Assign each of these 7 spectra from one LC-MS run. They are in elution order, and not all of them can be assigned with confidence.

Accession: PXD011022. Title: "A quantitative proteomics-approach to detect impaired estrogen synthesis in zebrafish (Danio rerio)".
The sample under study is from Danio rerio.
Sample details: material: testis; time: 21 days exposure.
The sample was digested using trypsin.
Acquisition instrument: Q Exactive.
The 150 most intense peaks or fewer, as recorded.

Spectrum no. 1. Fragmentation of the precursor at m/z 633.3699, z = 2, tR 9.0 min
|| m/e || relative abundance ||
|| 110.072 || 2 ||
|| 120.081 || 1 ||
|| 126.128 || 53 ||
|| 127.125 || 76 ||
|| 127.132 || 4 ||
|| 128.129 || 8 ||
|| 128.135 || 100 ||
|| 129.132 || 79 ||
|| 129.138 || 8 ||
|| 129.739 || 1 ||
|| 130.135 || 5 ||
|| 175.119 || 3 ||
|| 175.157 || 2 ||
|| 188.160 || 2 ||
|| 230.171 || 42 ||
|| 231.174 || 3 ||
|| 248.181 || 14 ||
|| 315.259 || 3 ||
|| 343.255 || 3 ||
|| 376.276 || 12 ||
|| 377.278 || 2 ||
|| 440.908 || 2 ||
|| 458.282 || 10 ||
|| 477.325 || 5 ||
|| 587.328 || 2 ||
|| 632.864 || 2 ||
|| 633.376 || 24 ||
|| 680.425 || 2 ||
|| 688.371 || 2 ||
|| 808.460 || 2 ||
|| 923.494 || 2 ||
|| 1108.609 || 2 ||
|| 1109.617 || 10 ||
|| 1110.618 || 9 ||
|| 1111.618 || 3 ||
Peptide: (+229.16)-LDETTTK(+229.16)
Match confidence: 95%
Modifications: a TMT 6/10/11-plex tag on the N-terminus and a TMT 6/10/11-plex tag on K7 | Bonds covered: 6 of 6
Peak identities:
126.128: reporter
127.125: reporter
127.132: reporter
128.129: reporter
128.135: reporter
129.132: reporter
129.138: reporter
130.135: reporter
230.171: intact tag
231.174: intact tag isotope
315.259: a1
343.255: b1
376.276: y1
377.278: y1 isotope
458.282: b2
477.325: y2
587.328: b3
633.376: prec 2+
688.371: b4
808.460: y5
923.494: y6

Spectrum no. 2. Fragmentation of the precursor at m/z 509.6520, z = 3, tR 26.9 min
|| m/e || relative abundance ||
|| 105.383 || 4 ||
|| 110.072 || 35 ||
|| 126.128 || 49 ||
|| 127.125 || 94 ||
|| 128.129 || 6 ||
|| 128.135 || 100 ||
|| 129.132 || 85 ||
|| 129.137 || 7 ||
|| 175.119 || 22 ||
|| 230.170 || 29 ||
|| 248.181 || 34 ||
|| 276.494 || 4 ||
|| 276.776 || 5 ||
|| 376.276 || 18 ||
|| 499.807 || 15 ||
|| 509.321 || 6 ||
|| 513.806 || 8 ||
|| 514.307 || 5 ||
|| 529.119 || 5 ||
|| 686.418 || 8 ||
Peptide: unidentified

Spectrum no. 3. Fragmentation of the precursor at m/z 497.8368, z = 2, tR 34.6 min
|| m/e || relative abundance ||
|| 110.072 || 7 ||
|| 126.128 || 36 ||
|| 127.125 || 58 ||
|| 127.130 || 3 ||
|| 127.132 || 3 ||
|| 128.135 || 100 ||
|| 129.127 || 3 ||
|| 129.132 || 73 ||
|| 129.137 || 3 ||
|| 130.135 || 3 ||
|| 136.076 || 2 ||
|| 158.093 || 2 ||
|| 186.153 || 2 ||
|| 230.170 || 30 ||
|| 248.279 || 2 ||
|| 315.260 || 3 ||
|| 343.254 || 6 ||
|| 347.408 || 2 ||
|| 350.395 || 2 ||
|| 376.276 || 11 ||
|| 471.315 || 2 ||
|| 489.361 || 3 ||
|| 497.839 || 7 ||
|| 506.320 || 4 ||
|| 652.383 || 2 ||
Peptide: unidentified

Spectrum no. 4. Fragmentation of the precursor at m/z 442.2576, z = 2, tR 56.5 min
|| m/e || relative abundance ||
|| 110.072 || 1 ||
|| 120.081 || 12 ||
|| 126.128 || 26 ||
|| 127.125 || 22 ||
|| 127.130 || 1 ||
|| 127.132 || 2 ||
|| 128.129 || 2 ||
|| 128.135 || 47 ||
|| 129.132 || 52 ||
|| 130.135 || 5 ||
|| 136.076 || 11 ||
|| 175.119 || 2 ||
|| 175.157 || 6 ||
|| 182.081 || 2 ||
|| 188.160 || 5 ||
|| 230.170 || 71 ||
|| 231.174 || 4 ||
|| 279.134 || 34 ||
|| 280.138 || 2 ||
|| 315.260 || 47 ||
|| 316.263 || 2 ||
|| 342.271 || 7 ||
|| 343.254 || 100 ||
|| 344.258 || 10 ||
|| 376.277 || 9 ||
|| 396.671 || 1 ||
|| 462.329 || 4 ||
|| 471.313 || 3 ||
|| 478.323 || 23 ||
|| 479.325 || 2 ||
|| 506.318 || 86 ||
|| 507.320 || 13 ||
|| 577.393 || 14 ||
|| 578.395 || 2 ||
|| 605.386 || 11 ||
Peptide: unidentified

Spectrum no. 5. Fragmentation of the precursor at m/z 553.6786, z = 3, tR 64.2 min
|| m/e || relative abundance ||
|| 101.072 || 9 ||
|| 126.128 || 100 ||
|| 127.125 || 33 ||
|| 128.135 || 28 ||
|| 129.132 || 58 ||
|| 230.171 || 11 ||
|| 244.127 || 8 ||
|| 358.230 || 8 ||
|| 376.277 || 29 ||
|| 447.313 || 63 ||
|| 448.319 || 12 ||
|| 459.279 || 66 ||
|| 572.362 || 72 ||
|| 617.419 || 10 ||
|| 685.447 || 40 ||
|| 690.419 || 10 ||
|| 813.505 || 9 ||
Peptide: (+229.16)-QITQIARELK(+229.16) with an M+1 precursor
Match confidence: 30%
Other possibilities: (+229.16)-LQSLVFGLLRQR (prob. 20%)
Different peptides fit this precursor.
Peak identities, taking the likeliest candidate:
101.072: Imm-Q
126.128: reporter
127.125: reporter
128.135: reporter
129.132: reporter
230.171: intact tag
358.230: b1
376.277: y1
572.362: b3
813.505: b5

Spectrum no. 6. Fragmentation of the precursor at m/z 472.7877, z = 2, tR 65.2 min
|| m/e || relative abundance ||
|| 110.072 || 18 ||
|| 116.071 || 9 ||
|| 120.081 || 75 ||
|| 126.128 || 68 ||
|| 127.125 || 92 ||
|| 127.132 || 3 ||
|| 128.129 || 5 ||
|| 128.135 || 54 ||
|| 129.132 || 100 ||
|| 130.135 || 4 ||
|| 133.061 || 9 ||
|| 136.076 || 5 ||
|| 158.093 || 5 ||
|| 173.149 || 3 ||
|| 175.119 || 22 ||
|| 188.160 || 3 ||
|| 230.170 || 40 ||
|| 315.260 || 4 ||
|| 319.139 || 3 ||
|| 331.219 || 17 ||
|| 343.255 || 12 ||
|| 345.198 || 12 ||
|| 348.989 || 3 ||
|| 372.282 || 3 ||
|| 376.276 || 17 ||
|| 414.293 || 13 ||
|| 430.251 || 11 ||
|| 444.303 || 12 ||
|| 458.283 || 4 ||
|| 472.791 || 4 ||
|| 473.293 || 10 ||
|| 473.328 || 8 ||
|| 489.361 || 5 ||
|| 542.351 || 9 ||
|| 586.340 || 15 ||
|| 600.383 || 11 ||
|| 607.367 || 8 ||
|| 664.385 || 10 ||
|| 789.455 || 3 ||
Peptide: unknown

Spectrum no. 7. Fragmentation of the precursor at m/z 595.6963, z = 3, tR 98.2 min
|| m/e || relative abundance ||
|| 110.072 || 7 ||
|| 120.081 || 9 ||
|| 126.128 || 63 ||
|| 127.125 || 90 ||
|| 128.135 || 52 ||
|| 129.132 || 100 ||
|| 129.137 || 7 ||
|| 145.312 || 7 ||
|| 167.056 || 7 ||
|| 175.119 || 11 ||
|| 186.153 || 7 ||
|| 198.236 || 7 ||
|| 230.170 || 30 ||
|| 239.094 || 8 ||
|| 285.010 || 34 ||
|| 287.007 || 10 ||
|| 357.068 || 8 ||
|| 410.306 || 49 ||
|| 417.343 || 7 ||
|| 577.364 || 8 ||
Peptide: no confident match